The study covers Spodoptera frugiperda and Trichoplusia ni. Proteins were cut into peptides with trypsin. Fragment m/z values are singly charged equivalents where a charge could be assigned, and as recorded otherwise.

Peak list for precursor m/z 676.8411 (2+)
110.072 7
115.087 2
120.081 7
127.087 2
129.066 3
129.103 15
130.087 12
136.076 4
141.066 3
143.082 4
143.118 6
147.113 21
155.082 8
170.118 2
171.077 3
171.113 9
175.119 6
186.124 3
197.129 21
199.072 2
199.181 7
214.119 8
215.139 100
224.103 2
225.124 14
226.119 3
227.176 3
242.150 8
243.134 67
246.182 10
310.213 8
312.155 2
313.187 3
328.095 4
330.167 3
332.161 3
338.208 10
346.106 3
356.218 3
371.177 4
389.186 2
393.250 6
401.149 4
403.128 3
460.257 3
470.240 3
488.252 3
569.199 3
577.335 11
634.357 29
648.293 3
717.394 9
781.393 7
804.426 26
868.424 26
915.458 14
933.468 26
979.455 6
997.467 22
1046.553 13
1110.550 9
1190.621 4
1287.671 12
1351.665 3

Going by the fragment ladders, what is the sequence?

The precursor ion (m/z 676.8411, charge 2+) has a neutral mass of 1351.668 Da.

We read the y series from the C-terminus, starting from water plus a proton (19.018):
y1 147.113: +128.095 = K
y2 246.182: +99.069 = V
y3 393.250: +147.068 = F
y5 577.335: +184.085 = a gap (could be P + S, in either order)
y6 634.357: +57.022 = G
y7 781.393: +147.036 = M(+15.99)
y8 868.424: +87.031 = S
y9 997.467: +129.043 = E
y10 1110.550: +113.083 = L/I
MH+ exceeds the last y ion by 242.12, corresponding to a gap (could be E + L/I, or K + N, in either order)

From a start of one proton (1.007), the b ions read from the N-terminal end:
b2 243.134: +242.127 = a gap (could be E + L/I, or K + N, in either order)
b3 356.218: +113.084 = L/I

Together the steps give [gap 242.127]LESM[Oxidation]G[gap 184.085]FVK, with each open stretch written as its mass. L = Leu or Ile.

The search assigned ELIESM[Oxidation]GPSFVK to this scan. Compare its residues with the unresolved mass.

Gap 242.127 -> EL (242.127)
Gap 184.085 -> PS (184.085)
Its calculated mass is 1351.669 Da, and the precursor gives 1351.668.

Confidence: very strong, 99%
Explained peaks:
imm F	120.08
int(GP-CO)	127.09
y1-H2O	129.10
y1-NH3	130.09
y1	147.11
int(GP)	155.08
int(LI-CO)	199.18
a2	215.14
b2-H2O	225.12
int(LI)	227.18
b2	243.13
y2	246.18
int(IES-H2O)	312.16
int(IES)	330.17
int(PSF)	332.16
b3-H2O	338.21
b3	356.22
int(GPSF)	389.19
y3	393.25
y5	577.34
y6	634.36
y7-CH4SO	717.39
y7	781.39
y8-CH4SO	804.43
y8	868.42
y9-CH4SO	933.47
y9-H2O	979.46
y9	997.47
y10-CH4SO	1046.55
y10	1110.55